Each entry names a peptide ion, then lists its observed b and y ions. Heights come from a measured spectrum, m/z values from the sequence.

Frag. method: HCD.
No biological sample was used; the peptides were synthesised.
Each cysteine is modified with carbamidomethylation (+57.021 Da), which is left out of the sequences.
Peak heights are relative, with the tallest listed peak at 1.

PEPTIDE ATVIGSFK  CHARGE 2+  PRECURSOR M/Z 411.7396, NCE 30
peak 147.1128 I=0.14 (y1)
peak 173.0921 I=0.35 (b2)
peak 272.1605 I=0.01 (b3)
peak 276.1630 I=0.04 (y5++)
peak 294.1812 I=0.22 (y2)
peak 381.2133 I=0.14 (y3)
peak 438.2347 I=0.76 (y4)
peak 551.3188 I=1.00 (y5)
peak 650.3872 I=0.76 (y6)
peak 751.4349 I=0.11 (y7)

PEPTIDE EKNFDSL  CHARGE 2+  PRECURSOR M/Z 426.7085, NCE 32
peak 132.1019 I=1.00 (y1)
peak 219.1339 I=0.54 (y2)
peak 258.1448 I=0.05 (b2)
peak 334.1609 I=0.05 (y3)
peak 362.1872 I=0.04 (y6++)
peak 372.1878 I=0.11 (b3)
peak 519.2562 I=0.09 (b4)
peak 634.2831 I=0.11 (b5)
peak 721.3151 I=0.07 (b6)
peak 723.3672 I=0.06 (y6)

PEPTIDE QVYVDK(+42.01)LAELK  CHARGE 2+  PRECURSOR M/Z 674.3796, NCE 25
peak 147.1128 I=0.13 (y1)
peak 228.1343 I=0.51 (b2)
peak 260.1969 I=0.24 (y2)
peak 389.2395 I=0.21 (y3)
peak 391.1976 I=0.16 (b3)
peak 429.7502 I=0.02 (y7++)
peak 460.2766 I=0.28 (y4)
peak 479.2844 I=0.18 (y8++)
peak 490.2660 I=0.05 (b4)
peak 560.8160 I=0.42 (y9++)
peak 573.3607 I=0.22 (y5)
peak 605.2930 I=0.07 (b5)
peak 610.3503 I=0.03 (y10++)
peak 743.4662 I=0.25 (y6)
peak 775.3985 I=0.02 (b6)
peak 858.4931 I=0.97 (y7)
peak 888.4825 I=0.02 (b7)
peak 957.5615 I=0.45 (y8)
peak 959.5197 I=0.02 (b8)
peak 1088.5623 I=0.03 (b9)
peak 1120.6249 I=1.00 (y9)
peak 1201.6464 I=0.01 (b10)
peak 1219.6932 I=0.03 (y10)

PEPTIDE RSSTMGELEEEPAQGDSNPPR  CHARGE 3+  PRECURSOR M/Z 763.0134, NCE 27
peak 175.1190 I=0.04 (y1)
peak 272.1717 I=0.04 (y2)
peak 369.2245 I=0.37 (y3)
peak 375.1660 I=0.04 (b7++)
peak 431.7080 I=0.09 (b8++)
peak 432.2201 I=0.04 (b4)
peak 435.7068 I=0.09 (y8++)
peak 471.2254 I=0.02 (y9++)
peak 483.2674 I=0.04 (y4)
peak 496.2293 I=0.09 (b9++)
peak 519.7518 I=1.00 (y10++)
peak 560.7506 I=0.09 (b10++)
peak 563.2606 I=0.07 (b5)
peak 570.2994 I=0.11 (y5)
peak 584.2731 I=0.04 (y11++)
peak 620.2820 I=0.04 (b6)
peak 625.2719 I=0.09 (b11++)
peak 685.3264 I=0.07 (y6)
peak 742.3478 I=0.52 (y7)
peak 749.3246 I=0.39 (b7)
peak 773.3461 I=0.02 (b14++)
peak 862.4088 I=0.30 (b8)
peak 870.4064 I=0.26 (y8)
peak 941.4435 I=0.15 (y9)
peak 991.4513 I=0.30 (b9)
peak 1038.4963 I=0.87 (y10)
peak 1120.4939 I=0.26 (b10)
peak 1167.5389 I=0.11 (y11)
peak 1249.5365 I=0.76 (b11)
peak 1296.5815 I=0.04 (y12)
peak 1417.6263 I=0.07 (b13)